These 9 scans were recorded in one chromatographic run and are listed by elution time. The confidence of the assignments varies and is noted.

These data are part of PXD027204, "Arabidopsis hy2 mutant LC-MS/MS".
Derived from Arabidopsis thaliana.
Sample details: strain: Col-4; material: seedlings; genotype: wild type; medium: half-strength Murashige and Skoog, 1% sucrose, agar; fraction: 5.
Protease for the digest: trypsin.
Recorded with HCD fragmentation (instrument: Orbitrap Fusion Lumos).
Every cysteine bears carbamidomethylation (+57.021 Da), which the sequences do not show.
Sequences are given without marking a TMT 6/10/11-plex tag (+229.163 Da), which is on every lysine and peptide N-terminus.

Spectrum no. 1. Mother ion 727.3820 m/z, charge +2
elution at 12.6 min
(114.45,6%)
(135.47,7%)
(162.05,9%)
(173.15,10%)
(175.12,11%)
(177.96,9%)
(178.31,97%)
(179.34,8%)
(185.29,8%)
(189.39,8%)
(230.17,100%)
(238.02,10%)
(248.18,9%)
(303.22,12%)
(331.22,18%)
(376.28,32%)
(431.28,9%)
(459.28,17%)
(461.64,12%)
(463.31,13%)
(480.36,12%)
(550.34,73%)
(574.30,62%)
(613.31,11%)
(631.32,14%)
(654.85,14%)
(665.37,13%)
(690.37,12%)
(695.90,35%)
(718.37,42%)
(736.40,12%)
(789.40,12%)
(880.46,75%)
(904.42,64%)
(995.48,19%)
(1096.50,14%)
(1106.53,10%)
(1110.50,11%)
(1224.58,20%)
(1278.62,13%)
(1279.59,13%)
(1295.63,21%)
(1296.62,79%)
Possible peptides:
* TQN(deam)GSADSSK (99%)
What each peak is:
y1 376.28
y2 463.31
y3 550.34
y4 665.37
y5 736.40
y7 880.46
y8 995.48
b1 331.22
b2 459.28
b3 574.30
b4 631.32
b6 789.40
b7 904.42
a1 303.22
a2 431.28
precursor-H2O^2 718.37
cleaved tag 230.17

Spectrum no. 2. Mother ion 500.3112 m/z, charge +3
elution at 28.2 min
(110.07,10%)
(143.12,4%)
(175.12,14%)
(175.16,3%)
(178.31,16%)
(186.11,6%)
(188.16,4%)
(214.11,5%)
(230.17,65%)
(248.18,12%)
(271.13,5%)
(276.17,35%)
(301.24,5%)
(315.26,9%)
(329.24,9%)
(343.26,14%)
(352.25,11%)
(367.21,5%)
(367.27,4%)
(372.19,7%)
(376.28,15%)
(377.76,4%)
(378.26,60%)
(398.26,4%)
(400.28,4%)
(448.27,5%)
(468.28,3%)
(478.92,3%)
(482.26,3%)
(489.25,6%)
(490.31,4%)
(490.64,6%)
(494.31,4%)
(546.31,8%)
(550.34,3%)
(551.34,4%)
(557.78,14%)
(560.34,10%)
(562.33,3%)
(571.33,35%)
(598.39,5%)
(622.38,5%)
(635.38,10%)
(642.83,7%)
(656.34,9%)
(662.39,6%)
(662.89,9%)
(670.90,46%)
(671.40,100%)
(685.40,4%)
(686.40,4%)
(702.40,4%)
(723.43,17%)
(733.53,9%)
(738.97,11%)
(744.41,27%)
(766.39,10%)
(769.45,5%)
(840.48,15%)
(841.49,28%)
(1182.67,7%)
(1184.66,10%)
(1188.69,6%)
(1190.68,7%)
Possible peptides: not identified

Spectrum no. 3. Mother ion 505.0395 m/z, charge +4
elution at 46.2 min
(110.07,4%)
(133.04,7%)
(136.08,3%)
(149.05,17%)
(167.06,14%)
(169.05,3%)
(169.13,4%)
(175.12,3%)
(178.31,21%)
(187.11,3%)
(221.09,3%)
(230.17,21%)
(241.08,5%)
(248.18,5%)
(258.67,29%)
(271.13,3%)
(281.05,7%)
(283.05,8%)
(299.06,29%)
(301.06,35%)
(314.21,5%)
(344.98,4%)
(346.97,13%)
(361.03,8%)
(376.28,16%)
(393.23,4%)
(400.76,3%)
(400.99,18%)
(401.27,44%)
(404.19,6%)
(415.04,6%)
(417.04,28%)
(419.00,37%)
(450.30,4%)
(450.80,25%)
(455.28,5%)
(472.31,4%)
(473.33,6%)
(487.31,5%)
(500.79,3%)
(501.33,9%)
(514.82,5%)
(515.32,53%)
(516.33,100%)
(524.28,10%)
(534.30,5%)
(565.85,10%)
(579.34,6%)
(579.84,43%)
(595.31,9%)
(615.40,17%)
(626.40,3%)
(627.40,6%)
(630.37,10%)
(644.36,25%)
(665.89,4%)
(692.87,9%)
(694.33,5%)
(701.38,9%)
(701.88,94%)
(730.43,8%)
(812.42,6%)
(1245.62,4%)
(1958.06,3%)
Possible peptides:
* VKDVEEEDVGT(-h2o)K (90%)
What each peak is:
y1 376.28
y3 516.33
y3^2 258.67
y4 615.40
y5 730.43
b3^2 401.27
b4^2 450.80
b5^2 515.32
b6^2 579.84
b7^2 644.36
b8^2 701.88
b8-H2O^2 692.87
precursor-NH3^4 500.79
cleaved tag 230.17

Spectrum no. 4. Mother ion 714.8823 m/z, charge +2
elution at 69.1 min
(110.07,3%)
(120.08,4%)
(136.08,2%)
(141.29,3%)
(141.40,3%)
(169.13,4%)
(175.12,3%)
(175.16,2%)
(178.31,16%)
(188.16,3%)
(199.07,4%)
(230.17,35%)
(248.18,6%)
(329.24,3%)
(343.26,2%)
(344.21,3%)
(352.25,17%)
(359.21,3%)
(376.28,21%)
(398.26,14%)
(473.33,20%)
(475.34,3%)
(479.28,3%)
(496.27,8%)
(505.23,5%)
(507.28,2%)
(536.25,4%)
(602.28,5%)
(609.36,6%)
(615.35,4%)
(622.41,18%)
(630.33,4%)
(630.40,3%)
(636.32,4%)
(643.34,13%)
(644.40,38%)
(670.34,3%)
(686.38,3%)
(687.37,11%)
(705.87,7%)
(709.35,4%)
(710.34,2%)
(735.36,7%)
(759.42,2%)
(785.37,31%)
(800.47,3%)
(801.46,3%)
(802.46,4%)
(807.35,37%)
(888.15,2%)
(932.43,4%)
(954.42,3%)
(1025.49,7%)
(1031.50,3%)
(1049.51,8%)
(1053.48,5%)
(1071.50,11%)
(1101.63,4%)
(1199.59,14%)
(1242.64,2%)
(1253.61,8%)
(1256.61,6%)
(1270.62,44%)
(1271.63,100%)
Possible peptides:
* GGYYDFVK with a sodium ion in place of a proton (+21.982 Da); the site is not settled (90%)
What each peak is:
y1 376.28
y2 475.34
y3 622.41
y4 759.42
b2 344.21
b3 507.28
b4 670.34
b5 807.35
b6 954.42
b7 1053.48
a3 479.28
a7 1025.49
precursor-H2O^2 705.87
F immonium 120.08
Y immonium 136.08
cleaved tag 230.17

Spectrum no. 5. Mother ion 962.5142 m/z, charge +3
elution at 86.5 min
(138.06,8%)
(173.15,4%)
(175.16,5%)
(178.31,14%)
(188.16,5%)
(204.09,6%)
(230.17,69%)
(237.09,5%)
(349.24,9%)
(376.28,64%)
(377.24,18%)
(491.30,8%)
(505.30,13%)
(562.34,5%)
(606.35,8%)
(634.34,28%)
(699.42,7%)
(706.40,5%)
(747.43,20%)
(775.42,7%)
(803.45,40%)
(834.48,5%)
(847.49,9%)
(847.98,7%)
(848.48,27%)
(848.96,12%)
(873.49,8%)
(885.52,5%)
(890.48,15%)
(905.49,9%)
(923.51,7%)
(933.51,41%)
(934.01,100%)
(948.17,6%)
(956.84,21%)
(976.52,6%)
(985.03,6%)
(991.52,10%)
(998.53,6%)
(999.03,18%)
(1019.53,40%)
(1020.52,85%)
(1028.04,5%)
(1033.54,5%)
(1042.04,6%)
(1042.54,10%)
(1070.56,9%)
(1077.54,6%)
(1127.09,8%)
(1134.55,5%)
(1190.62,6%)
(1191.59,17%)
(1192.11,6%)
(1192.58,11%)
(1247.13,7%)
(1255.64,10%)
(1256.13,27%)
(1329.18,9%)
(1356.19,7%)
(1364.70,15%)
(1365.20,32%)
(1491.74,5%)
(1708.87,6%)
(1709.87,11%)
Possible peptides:
* FQELTGN(deam)GIFKGDESPGSADK (99%)
What each peak is:
y1 376.28
y2 491.30
y3 562.34
y5 706.40
y6 803.45
y7 890.48
y9 1134.55
y14^2 933.51
b1 377.24
b2 505.30
b3 634.34
b4 747.43
b5 848.48
b6 905.49
b7 1020.52
b8 1077.54
b9 1190.62
b11^2 847.98
b13^2 934.01
b14^2 998.53
b15^2 1042.04
b20^2 1255.64
a1 349.24
a3 606.35
precursor-NH3^3 956.84
cleaved tag 230.17
b15^2 13C 1042.54
b20^2 13C 1256.13

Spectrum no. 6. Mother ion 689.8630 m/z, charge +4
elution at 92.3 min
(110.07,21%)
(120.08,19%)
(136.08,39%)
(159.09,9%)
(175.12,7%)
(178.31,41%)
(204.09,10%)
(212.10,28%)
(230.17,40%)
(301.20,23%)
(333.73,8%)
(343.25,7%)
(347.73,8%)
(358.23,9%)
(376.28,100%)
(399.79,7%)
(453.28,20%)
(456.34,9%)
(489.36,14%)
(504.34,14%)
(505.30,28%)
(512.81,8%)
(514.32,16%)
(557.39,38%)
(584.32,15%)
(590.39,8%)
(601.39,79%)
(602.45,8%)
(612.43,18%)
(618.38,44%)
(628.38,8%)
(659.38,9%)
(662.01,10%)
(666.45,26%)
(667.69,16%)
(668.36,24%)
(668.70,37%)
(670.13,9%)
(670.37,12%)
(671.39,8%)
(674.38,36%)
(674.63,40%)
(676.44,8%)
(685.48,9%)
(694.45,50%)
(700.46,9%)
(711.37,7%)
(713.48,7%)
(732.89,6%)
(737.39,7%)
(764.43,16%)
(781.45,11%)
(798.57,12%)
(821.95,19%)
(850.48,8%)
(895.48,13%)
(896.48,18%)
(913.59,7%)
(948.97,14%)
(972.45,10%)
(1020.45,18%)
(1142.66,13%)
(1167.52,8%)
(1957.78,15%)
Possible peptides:
* GAFLYDNNGYQDFHALVPQK at M+1 (75%)
* GAFLYDNN(deam)GYQDFHALVPQK (15%)
The extra dalton could be deamidation or an isotope peak.
What each peak is, taking the likeliest candidate:
y1 376.28
y2 504.34
y3 601.39
y3^2 301.20
y4 700.46
b2 358.23
b3 505.30
b4 618.38
b5 781.45
b6 896.48
a4 590.39
H immonium 110.07
F immonium 120.08
Y immonium 136.08
cleaved tag 230.17

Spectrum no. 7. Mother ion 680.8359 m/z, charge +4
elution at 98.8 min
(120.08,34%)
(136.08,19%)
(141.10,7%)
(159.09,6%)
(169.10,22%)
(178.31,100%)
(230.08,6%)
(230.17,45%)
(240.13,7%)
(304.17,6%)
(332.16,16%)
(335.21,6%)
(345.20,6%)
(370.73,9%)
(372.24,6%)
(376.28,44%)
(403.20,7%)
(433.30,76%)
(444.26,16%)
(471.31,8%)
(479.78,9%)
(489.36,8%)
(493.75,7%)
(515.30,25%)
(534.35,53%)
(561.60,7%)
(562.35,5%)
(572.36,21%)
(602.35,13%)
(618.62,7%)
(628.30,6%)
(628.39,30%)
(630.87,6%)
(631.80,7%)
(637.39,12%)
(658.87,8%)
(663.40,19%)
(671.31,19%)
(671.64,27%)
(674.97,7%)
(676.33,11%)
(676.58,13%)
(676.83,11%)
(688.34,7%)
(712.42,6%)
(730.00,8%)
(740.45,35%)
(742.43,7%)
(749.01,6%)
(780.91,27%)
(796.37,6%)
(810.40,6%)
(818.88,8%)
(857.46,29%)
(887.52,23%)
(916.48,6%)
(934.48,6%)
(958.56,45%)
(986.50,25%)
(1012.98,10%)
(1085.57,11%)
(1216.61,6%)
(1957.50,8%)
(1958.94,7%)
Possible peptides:
* DLGINDEVMLLSDGNGEFTGK, carrying a calcium ion in place of two protons (+37.947 Da) at an undetermined site (90%)
What each peak is:
y1 376.28
y2 433.30
y3 534.35
b1 345.20
b3 515.30
b4 628.39
b5 742.43
b6 857.46
b7 986.50
b8 1085.57
b9 1216.61
y4-H2O 663.40
precursor-H2O^4 676.33
precursor-NH3^4 676.58
F immonium 120.08
cleaved tag 230.17
precursor-NH3^4 13C 676.83

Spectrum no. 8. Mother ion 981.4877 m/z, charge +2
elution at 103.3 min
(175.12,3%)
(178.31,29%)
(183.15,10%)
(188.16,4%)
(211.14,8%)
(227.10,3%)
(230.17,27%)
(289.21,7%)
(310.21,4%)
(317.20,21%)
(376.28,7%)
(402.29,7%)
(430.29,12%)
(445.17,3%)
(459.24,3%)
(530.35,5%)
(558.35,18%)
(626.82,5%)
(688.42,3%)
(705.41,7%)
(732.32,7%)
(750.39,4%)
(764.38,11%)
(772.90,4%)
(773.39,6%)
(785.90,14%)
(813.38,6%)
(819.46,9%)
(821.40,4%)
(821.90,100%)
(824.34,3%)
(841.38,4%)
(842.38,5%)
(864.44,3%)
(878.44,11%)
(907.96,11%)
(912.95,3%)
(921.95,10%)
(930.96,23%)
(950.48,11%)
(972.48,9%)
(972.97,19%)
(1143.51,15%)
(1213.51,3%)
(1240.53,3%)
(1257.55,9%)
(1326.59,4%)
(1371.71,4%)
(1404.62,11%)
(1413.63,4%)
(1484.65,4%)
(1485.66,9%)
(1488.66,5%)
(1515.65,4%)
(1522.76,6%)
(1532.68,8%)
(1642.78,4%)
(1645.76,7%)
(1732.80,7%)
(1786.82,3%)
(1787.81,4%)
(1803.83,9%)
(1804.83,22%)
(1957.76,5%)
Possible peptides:
* SIQFNPWQFQDLST and a sodium ion in place of a proton (+21.982 Da), position not fixed by the fragments (90%)
What each peak is:
y6 732.32
y9 1143.51
y10 1257.55
y11 1404.62
y12 1532.68
y13 1645.76
b1 317.20
b2 430.29
b3 558.35
b4 705.41
b5 819.46
b11 1642.78
y10-NH3 1240.53
y12-NH3 1515.65
a1 289.21
a2 402.29
a3 530.35
precursor-H2O^2 972.48
precursor-NH3^2 972.97
int(PWQFQD(na)) 824.34
cleaved tag 230.17

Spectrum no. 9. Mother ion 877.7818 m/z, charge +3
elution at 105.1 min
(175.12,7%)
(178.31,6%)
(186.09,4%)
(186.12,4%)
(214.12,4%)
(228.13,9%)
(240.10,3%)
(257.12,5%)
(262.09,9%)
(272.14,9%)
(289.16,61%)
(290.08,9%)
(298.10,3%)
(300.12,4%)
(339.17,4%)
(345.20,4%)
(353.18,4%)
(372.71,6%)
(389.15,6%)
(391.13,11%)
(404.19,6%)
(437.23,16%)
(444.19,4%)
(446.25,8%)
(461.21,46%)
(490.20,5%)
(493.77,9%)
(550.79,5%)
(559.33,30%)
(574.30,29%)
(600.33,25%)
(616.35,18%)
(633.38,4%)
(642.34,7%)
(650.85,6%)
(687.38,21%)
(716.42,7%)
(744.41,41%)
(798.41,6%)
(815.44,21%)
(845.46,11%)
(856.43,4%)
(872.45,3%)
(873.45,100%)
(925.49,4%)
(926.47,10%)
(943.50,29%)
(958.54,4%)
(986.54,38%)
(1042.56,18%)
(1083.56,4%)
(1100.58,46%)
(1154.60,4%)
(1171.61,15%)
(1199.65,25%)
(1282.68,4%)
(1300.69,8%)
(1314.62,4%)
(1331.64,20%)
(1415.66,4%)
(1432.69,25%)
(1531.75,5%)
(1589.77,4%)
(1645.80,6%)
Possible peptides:
* DTLGQEINVTCEVQQLLGN(deam)NR (99%)
What each peak is:
y1 175.12
y2 289.16
y3 404.19
y4 461.21
y5 574.30
y6 687.38
y7 815.44
y8 943.50
y9 1042.56
y10 1171.61
y11 1331.64
y12 1432.69
y13 1531.75
y14 1645.80
b1 345.20
b2 446.25
b3 559.33
b4 616.35
b5 744.41
b6 873.45
b7 986.54
b8 1100.58
b9 1199.65
b10 1300.69
b12 1589.77
y2-NH3 272.14
y4-NH3 444.19
y7-NH3 798.41
y8-NH3 926.47
y11-NH3 1314.62
y12-NH3 1415.66
b6-NH3 856.43
b8-NH3 1083.56
b10-H2O 1282.68
a5 716.42
a6 845.46
a7 958.54
int(GQ) 186.09
int(NV-CO) 186.12
int(NV) 214.12
int(IN) 228.13
int(QQ) 257.12
int(TC) 262.09
int(CE) 290.08
int(CEV) 389.15
int(TCE) 391.13
int(VTCE) 490.20